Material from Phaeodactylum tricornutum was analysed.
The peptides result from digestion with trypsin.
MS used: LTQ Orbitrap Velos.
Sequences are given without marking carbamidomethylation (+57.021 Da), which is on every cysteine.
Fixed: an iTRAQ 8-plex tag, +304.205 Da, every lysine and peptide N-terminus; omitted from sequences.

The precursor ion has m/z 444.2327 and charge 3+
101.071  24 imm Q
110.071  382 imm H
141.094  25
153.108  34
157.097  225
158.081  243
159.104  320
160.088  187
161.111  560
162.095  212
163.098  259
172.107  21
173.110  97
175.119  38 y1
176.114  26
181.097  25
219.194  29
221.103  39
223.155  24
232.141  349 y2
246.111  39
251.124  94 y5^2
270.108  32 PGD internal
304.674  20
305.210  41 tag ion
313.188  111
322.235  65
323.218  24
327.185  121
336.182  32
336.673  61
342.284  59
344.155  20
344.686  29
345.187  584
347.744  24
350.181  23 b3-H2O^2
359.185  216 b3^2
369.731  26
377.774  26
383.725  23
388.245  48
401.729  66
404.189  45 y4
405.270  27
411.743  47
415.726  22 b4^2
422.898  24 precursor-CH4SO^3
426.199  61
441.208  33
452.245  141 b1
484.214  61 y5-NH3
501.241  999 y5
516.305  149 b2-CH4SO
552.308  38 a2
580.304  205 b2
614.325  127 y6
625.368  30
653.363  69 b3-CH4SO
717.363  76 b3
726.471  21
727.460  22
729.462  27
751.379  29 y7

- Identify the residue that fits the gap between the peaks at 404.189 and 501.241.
  Measured gap 97.052 versus residue mass 97.053: a match to proline (P).

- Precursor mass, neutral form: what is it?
  Evaluating 3 × (m/z − 1.00728) gives 1329.676 Da.

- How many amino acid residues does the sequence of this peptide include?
  Residue count: 9.

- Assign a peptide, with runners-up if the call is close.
    M(ox)QHLPGDGR - 99%

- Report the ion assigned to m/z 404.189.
  m/z 404.189, ion y4, the last 4 residues (GDGR), charge 1+.